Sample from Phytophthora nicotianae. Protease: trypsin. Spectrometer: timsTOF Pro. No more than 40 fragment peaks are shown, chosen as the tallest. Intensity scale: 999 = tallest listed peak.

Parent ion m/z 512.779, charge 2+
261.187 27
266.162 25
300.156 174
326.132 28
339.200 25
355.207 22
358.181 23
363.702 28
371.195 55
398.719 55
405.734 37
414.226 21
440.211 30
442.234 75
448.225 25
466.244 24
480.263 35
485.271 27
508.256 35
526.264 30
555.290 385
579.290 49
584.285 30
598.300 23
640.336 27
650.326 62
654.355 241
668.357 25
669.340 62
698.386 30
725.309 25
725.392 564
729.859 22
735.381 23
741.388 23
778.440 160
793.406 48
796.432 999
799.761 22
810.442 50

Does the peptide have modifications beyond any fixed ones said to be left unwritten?
None.

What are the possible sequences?
DIAAVAEAHK
Probability: 0.99

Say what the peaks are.
y2-H2O = 266.162, b3 = 300.156, y3 = 355.207, b4 = 371.195, y8 2+ = 398.719, y4-H2O = 466.244, y5 = 555.290, y6 = 654.355, y7 = 725.392, b8 = 741.388, y8 = 796.432

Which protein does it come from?
ATP synthase subunit b (AM587_10010701, A0A0W8AZE8), residues 149 to 158; number of other genes with the same peptide: 2.